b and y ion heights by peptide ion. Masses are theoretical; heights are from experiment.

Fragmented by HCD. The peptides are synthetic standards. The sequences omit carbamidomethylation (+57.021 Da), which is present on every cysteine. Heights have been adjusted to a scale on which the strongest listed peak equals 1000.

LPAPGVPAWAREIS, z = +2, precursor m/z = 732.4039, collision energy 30
211.1441 ... 390 <b2>,
282.1812 ... 280 <b3>,
379.2340 ... 30 <b4>,
436.2554 ... 30 <b5>,
465.2456 ... 130 <y8++>,
504.2776 ... 20 <y4>,
514.7798 ... 20 <y9++>,
535.3239 ... 220 <b6>,
575.3148 ... 50 <y5>,
591.8170 ... 530 <y11++>,
623.3406 ... 40 <b12++>,
627.3355 ... 70 <y12++>,
675.8619 ... 160 <y13++>,
679.8826 ... 50 <b13++>,
761.3940 ... 50 <y6>,
832.4312 ... 30 <y7>,
929.4839 ... 1000 <y8>,
1028.5524 ... 30 <y9>,
1085.5739 ... 80 <y10>,
1182.6266 ... 460 <y11>,
1253.6637 ... 190 <y12>,
1350.7164 ... 20 <y13>

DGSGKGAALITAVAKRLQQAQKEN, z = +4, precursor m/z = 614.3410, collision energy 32
133.0608 ... 175 <y1>,
173.0557 ... 50 <b2>,
287.1350 ... 25 <b7++>,
317.1092 ... 50 <b4>,
379.1956 ... 62 <b9++>,
390.1983 ... 75 <y3>,
435.7376 ... 38 <b10++>,
471.6038 ... 50 <y12+++>,
486.2614 ... 88 <b11++>,
495.2828 ... 62 <y13+++>,
528.9654 ... 350 <y14+++>,
557.8018 ... 38 <y9++>,
566.6601 ... 62 <y15+++>,
571.3142 ... 38 <b13++>,
573.2627 ... 50 <b7>,
589.2940 ... 38 <y5>,
621.8493 ... 125 <y10++>,
644.2998 ... 288 <b8>,
657.3679 ... 363 <y11++>,
670.7200 ... 50 <y19+++>,
706.9020 ... 375 <y12++>,
732.4255 ... 62 <y21+++>,
742.4206 ... 1000 <y13++>,
757.3839 ... 587 <b9>,
774.7678 ... 62 <b23+++>,
792.9445 ... 712 <y14++>,
849.4865 ... 88 <y15++>,
870.4680 ... 125 <b10>,
1042.5527 ... 38 <b12>

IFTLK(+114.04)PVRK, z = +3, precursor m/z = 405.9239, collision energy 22
147.1128 ... 20 <y1>,
250.1712 ... 10 <y4++>,
261.1598 ... 130 <b2>,
371.2401 ... 80 <y5++>,
427.7822 ... 70 <y6++>,
457.2789 ... 50 <b7++>,
478.3060 ... 1000 <y7++>,
499.3351 ... 150 <y4>,
551.8402 ... 680 <y8++>,
741.4730 ... 50 <y5>,
854.5571 ... 10 <y6>

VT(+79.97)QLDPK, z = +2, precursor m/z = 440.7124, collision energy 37
147.1128 ... 210 <y1>,
244.1656 ... 1000 <y2>,
359.1925 ... 40 <y3>,
472.2766 ... 50 <y4>,
600.3351 ... 20 <y5>

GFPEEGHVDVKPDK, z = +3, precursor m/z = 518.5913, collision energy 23
205.0972 ... 97 <b2>,
562.2908 ... 16 <y10++>,
626.8120 ... 32 <y11++>,
675.3384 ... 1000 <y12++>

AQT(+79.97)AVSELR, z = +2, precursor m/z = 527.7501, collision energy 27
175.1190 ... 60 <y1>,
200.1030 ... 680 <b2>,
288.2030 ... 240 <y2>,
381.1170 ... 150 <b3>,
417.2456 ... 90 <y3>,
452.1541 ... 140 <b4>,
492.2315 ... 110 <y8++>,
504.2776 ... 1000 <y4>,
551.2225 ... 100 <b5>,
603.3461 ... 770 <y5>,
674.3832 ... 550 <y6>,
855.3972 ... 360 <y7>